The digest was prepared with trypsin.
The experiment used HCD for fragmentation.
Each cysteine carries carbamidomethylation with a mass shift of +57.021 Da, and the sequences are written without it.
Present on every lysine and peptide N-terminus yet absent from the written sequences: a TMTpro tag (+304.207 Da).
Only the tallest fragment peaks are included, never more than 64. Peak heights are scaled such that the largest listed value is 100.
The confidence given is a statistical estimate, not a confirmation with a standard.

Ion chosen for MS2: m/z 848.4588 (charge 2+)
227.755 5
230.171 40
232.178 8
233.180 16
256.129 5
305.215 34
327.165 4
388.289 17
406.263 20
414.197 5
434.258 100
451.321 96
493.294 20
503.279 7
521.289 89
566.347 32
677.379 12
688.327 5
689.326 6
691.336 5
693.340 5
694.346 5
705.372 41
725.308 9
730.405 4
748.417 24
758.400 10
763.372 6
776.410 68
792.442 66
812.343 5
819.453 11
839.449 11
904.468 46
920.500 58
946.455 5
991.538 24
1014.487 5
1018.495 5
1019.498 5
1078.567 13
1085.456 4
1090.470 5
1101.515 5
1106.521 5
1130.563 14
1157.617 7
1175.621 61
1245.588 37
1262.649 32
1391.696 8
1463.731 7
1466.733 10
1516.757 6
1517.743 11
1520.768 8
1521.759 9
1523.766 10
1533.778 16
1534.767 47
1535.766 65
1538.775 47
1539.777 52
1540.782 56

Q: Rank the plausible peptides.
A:
#1 ESPSAAGPEDK (prob. 0.99)

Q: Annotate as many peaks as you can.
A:
256.13	int(PSA)
305.22	tag ion
327.17	int(PSAA)
406.26	a1
434.26	b1
451.32	y1
493.29	a2
503.28	b2-H2O
521.29	b2
566.35	y2
677.38	y3-H2O
705.37	b4
748.42	a5
758.40	b5-H2O
776.41	b5
792.44	y4
839.45	parent-H2O(2+)
904.47	b7
920.50	y6
991.54	y7
1078.57	y8
1130.56	b9
1157.62	y9-H2O
1175.62	y9
1245.59	b10
1262.65	y10

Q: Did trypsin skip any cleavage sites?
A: No missed sites.

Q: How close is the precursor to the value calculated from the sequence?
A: theoretical_mz=848.4559; error=+3.4 ppm.

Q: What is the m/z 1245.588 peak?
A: The peak at m/z 1245.588 is b10: the first 10 residues (ESPSAAGPED), charge 1+.

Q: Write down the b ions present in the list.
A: b1, b2, b4, b5, b7, b9 and b10.